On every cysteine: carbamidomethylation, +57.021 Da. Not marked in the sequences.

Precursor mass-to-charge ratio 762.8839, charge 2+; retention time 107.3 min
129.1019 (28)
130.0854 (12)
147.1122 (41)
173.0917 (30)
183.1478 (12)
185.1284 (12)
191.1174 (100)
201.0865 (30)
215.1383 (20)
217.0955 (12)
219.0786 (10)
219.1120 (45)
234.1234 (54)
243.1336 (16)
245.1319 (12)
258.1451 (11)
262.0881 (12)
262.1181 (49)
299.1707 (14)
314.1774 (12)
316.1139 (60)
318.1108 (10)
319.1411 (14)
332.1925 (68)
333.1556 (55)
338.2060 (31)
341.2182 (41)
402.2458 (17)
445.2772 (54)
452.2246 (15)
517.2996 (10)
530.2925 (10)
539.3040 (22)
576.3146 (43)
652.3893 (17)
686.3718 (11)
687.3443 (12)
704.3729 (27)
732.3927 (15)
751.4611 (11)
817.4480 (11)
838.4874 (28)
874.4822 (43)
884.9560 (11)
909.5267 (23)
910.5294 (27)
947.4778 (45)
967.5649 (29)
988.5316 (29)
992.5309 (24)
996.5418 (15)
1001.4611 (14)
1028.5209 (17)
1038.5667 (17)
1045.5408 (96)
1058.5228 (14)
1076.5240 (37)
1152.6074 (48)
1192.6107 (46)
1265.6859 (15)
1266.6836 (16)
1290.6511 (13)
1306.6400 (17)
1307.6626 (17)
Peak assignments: 147.1122 = y1, 332.1925 = y3, 445.2772 = y4, 576.3146 = y5, 704.3729 = y6, 817.4480 = y7, 874.4822 = y8, 988.5316 = y9, 1045.5408 = y10, 1192.6107 = y11, 1306.6400 = y12, 219.1120 = b2, 333.1556 = b3, 129.1019 = y1-H2O, 130.0854 = y1-NH3, 258.1451 = y2-NH3, 687.3443 = y6-NH3, 1028.5209 = y10-NH3, 191.1174 = a2, 234.1234 = internal FN-CO, 245.1319 = internal ML, 262.1181 = internal FN, 299.1707 = internal GLQ, 319.1411 = internal NFG
Matches:
- AFNFGNGLQMLGQK (confidence 99%)
Formula: C68H105N19O19S | Calculated mass: 1523.7555 Da | Error: -1.5 ppm | Matched intensity: 52% | Measured neutral mass: 1523.753 Da | Residues the ladder does not order: A1-F2, G12-Q13

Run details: Organism of origin: Homo sapiens. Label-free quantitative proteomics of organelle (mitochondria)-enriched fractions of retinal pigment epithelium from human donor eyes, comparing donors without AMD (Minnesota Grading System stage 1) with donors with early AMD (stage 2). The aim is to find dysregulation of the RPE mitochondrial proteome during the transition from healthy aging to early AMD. Conditions of this sample: material: retinal pigment epithelium, organelle-enriched fraction; clinical group: no AMD (Minnesota Grading System stage 1). Cleaved with trypsin. Recorded on Orbitrap Fusion Lumos.